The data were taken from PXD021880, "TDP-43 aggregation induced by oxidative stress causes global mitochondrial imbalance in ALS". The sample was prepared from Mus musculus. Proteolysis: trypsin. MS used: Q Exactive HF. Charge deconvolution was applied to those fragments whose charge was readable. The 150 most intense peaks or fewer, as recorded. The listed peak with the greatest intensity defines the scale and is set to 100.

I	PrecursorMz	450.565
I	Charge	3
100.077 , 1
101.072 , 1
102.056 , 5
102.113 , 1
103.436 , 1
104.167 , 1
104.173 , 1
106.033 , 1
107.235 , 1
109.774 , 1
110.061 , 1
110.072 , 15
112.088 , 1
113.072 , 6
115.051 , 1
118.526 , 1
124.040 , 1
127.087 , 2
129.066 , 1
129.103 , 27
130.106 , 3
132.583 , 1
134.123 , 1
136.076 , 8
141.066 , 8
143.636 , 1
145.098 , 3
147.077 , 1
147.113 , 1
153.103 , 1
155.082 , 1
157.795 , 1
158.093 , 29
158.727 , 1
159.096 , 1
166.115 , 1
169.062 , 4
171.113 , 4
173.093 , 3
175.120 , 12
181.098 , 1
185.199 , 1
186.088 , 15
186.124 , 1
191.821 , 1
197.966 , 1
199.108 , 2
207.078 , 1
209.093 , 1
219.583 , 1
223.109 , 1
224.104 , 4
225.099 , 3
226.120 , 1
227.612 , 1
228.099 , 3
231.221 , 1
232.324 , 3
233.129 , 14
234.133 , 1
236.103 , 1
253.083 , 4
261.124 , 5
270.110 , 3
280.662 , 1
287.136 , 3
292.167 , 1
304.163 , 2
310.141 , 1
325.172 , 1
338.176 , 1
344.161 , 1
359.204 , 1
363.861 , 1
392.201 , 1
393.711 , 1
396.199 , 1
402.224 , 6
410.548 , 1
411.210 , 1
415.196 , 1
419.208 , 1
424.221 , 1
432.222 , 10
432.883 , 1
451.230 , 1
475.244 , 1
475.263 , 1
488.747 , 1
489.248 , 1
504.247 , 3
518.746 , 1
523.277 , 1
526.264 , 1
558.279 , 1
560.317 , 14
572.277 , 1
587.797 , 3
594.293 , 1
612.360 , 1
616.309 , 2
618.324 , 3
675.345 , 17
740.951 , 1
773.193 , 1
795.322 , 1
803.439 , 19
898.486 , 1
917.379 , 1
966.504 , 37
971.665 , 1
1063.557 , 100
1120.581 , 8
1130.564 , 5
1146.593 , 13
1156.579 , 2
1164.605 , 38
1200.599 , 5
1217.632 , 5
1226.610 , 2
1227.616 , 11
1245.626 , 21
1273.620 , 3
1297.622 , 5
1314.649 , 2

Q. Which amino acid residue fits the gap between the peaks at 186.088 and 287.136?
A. The observed gap, 101.048, agrees with the residue mass of threonine (T), 101.048.

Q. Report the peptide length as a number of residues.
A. Residues: 11.

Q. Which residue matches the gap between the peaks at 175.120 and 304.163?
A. A gap of 129.043 fits glutamate (E), residue mass 129.043.

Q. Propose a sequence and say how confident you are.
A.
1. NATPYKDKQER: 99%

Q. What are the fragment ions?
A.
1063.56 y8
1164.61 y9
966.50 y7
158.09 a2
803.44 y6
675.35 b6
186.09 b2
560.32 y4
233.13 int(PY-CO)
1146.59 y9-H2O
175.12 y1
432.22 y3
136.08 Imm-Y
402.22 y6^2
1217.63 y10-H2O
102.06 Imm-E
261.12 int(PY)
169.06 b2-NH3
171.11 int(TP-CO)
270.11 b3-NH3
287.14 b3
618.32 y10^2
504.25 int(PYKD)
173.09 int(AT)
145.10 int(AT-CO)
199.11 int(TP)
304.16 y2
101.07 Imm-Q
112.09 Imm-R-NH3
280.66 y4^2
292.17 int(YK)
393.71 y6-NH3^2
523.28 y8-H2O^2
181.10 int(TP-H2O)
159.10 a2 iso1
338.18 b6^2
234.13 int(PY-CO) iso1
415.20 y3-NH3
475.24 y7-NH3^2
155.08 int(AT-H2O)

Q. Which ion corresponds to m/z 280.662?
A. m/z 280.662 corresponds to y4^2, i.e. the last 4 residues (KQER), charge 2+.

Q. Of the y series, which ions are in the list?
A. y1, y2, y3, y4, y6, y7, y8, y9 and y10.

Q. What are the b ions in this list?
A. b2, b3 and b6.

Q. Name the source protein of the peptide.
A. Delta(14)-sterol reductase LBR (Lbr, Q3U9G9), residues 152 to 162.